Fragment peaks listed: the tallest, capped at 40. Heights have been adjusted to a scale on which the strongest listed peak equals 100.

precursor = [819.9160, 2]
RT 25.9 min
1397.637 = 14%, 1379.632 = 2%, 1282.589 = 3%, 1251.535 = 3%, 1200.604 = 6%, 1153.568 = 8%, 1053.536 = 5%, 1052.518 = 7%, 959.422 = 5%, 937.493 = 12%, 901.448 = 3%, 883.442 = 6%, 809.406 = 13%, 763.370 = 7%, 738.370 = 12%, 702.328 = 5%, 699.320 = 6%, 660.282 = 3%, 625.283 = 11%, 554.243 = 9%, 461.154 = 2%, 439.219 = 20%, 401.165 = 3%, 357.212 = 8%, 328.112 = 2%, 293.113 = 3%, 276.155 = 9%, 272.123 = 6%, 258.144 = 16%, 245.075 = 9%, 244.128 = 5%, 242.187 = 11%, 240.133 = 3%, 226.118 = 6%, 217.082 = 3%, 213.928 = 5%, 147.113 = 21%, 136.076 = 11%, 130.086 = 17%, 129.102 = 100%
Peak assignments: 129.102 y1-H2O | 130.086 y1-NH3 | 136.076 imm(Y) | 147.113 y1 | 217.082 TD internal | 242.187 b2 | 244.128 KD internal | 245.075 DE internal | 258.144 y2-H2O | 276.155 y2 | 293.113 YE internal | 357.212 b3 | 439.219 y3 | 554.243 y4 | 625.283 y5 | 699.320 y12(2+) | 702.328 b6 | 738.370 y6 | 763.370 y13(2+) | 809.406 y7 | 883.442 b8-H2O | 901.448 b8 | 937.493 y8 | 1052.518 y9 | 1153.568 y10 | 1200.604 b11 | 1379.632 y12-H2O | 1397.637 y12
Leading candidate: LKDETDKALAN[Deamidated]YEK
Probability: 0.99
Other possibilities: none
Mods: deamidation on N11; Calculated mass: 1637.8148 Da; Explained intensity: 88%; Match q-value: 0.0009; Residues whose order the peaks leave open: none

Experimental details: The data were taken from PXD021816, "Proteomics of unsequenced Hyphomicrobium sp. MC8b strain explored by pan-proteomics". The sample was sourced from Hyphomicrobium sp. MC8b. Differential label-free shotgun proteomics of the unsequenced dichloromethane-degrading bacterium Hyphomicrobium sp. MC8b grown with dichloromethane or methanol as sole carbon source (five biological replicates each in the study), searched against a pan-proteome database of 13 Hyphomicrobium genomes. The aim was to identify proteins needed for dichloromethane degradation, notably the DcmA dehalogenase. Sample details: strain: MC8b; material: cells; medium: mineral minimal medium; time: exponential phase; genome: PRJEB40967. The digesting enzyme was trypsin. Instrument = Q Exactive HF.